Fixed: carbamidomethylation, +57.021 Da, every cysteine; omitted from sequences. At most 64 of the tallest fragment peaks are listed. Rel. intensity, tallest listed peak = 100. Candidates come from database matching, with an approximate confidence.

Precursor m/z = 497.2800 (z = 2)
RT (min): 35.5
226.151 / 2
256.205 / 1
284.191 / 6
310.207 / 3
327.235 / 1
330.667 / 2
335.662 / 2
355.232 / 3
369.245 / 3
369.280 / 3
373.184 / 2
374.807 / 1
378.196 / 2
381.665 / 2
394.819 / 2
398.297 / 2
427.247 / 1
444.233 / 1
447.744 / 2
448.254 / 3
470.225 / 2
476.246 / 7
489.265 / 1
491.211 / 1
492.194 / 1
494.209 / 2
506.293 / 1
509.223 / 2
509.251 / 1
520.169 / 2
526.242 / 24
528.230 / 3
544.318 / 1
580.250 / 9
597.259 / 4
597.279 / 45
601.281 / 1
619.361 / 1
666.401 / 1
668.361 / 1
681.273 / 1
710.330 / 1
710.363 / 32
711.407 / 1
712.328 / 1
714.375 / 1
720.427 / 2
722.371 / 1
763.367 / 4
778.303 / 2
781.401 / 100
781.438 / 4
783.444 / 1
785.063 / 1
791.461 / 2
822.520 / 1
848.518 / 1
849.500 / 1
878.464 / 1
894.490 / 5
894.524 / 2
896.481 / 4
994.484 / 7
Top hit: VIALAGYMR (confidence 99%)
Formula: C45H76N12O11S
Precursor error: -2.3 ppm
Cleavages seen: 5 of 8
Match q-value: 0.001
Neutral mass: 992.545 Da
Cleavage: one end was not made by the enzyme
Residues the ladder does not order: G6-R9
Annotation:
  526.24 y4
  597.28 y5
  710.36 y6
  781.40 y7
  894.49 y8
  447.74 y8^2+
  284.19 b3
  509.22 y4-NH3
  580.25 y5-NH3
  256.21 a3

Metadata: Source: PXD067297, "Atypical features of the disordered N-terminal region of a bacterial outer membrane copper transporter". Derived from Caulobacter vibrioides NA1000. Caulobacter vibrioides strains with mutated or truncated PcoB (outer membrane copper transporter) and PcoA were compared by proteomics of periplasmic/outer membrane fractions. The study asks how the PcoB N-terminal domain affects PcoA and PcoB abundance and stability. The sample: strain: NA1000; medium: PYE. Protease used: trypsin. Spectra were acquired on timsTOF Pro.